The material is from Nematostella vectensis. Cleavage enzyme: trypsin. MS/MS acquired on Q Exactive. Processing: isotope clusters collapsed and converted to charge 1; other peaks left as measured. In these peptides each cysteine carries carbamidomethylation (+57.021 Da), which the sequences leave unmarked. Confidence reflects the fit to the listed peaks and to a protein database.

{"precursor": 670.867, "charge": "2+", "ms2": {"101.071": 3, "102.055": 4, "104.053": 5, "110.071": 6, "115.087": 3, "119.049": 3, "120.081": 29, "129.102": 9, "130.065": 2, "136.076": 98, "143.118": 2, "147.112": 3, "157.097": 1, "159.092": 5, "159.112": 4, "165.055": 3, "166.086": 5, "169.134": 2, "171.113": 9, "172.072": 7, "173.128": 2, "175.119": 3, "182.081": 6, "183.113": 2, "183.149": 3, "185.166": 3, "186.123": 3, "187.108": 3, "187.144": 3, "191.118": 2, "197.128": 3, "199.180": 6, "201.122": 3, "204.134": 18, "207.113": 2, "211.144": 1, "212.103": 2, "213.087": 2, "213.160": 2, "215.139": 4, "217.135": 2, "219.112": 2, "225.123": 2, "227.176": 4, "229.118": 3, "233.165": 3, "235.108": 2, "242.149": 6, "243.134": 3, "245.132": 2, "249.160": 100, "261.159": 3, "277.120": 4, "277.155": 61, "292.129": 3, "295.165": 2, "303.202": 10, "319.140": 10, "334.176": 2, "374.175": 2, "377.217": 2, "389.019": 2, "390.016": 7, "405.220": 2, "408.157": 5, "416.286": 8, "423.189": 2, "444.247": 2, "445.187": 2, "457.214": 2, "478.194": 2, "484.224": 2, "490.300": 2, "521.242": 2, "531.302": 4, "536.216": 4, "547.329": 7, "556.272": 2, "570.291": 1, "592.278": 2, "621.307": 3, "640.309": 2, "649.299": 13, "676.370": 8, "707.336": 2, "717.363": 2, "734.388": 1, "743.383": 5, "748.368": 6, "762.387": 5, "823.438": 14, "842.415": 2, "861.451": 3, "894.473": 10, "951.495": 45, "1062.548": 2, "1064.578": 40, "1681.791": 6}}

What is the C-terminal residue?
Lysine, K.

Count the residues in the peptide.
Its length is 12 residues.

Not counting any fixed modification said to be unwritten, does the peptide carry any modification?
No modifications to list.

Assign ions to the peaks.
y1 147.112, y2 204.134, y3 303.202, y4 416.286, y5 547.329, y6 676.370, y7 823.438, y8 894.473, y9 951.495, y10 1064.578, b2 277.155, y1-H2O 129.102, y2-H2O 186.123, y2-NH3 187.108, a2 249.160, internal-LG-CO 143.118, internal-VG 157.097, internal-LG 171.113, internal-LV-CO 185.166, internal-AF-CO 191.118, internal-LL-CO 199.180, internal-LV 213.160, internal-ML-CO 217.135, internal-AF 219.112, internal-LL 227.176, internal-LGA 242.149, internal-ML 245.132, internal-FE 277.120, internal-EML 374.175, internal-FEM 408.157, internal-FEML 521.242, E immonium 102.055, M immonium 104.053, F immonium 120.081, Y immonium 136.076

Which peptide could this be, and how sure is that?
{"YLLGAFEMLVGK": 0.99}

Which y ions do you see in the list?
y1, y2, y3, y4, y5, y6, y7, y8, y9 and y10.

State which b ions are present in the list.
b2.

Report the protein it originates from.
Eukaryotic translation initiation factor 5 (NEMVEDRAFT_v1g99103, A7RZU8), residues 317 to 328.